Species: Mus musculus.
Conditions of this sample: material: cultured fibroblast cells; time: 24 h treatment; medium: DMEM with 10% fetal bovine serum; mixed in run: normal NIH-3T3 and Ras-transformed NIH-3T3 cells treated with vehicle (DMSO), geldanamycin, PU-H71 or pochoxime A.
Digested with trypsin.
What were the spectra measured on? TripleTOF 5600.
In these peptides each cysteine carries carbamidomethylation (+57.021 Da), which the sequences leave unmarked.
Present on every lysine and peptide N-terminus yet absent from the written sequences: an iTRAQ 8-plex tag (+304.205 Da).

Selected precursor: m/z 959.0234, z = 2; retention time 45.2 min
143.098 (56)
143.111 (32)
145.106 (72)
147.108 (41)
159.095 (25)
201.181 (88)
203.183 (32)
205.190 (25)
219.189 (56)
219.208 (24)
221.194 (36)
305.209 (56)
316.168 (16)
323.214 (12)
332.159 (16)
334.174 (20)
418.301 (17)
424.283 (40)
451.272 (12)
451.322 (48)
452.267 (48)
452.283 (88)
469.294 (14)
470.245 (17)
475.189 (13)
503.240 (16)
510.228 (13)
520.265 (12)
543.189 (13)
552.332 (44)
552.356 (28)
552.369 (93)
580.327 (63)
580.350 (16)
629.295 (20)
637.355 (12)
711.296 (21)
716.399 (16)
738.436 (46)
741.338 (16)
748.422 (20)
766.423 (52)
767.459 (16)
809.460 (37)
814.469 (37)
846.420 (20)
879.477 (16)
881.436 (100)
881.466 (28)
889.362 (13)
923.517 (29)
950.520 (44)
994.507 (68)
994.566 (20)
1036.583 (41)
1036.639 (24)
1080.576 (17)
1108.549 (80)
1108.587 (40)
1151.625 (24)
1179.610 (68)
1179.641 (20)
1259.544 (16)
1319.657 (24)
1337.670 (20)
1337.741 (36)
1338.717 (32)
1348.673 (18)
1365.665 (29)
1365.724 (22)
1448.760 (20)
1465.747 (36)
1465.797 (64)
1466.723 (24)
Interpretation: FQWDLNAWTK
Confidence in the match: very high
Mods: only the fixed ones
Molecular formula: C77[13C]14H133N21[15N]2O22
Monoisotopic mass: 1916.0406 Da
Precursor error: -4.4 ppm
Explained intensity: 38%
Bonds covered: 9 of 9
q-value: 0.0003
Protein: Transcription intermediary factor 1-beta (Trim28, Q62318)
Protein positions: 392-401
Organism: Mus musculus
Residues whose order the peaks leave open: none
Identified fragments: 159.095 = imm(W), 424.283 = a1, 451.322 = y1, 452.283 = b1, 552.356 = a2, 552.369 = y2, 580.350 = b2, 738.436 = y3, 748.422 = b3-H2O, 766.423 = b3, 881.436 = b4, 923.517 = y5, 950.520 = parent-NH3++, 1108.587 = b6, 1151.625 = y7, 1179.610 = b7, 1337.741 = y8, 1348.673 = b8-NH3, 1365.665 = b8, 1448.760 = y9-NH3, 1465.797 = y9, 1466.723 = b9